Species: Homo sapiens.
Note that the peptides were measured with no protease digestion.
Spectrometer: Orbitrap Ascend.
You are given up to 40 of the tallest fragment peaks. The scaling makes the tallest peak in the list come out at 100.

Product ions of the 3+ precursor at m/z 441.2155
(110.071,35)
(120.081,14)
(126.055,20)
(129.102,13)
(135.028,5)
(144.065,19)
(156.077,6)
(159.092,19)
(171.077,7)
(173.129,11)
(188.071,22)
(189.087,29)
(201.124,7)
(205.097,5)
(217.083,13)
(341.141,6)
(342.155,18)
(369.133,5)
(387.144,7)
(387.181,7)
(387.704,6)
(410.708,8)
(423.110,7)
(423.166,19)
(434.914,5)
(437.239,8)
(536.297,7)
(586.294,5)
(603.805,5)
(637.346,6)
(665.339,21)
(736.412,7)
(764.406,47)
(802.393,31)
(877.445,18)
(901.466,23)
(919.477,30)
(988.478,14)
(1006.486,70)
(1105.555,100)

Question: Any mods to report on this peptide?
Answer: Negative.

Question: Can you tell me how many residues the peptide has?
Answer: Peptide length = 10 residues.

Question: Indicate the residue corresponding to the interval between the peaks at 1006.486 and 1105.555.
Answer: Subtraction gives 99.069, which matches the residue mass of valine (V) (99.068).

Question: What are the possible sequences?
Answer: DTVELREHHW (very high)

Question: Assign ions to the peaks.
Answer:
ion	m/z
y1	205.097
y2	342.155
y6	877.445
y7	1006.486
y8	1105.555
y9^2	603.805
b2	217.083
y7-18	988.478
a2	189.087
internal-TV-28	173.129
internal-TV	201.124
internal-LREH	536.297
immonium H	110.071
immonium W	159.092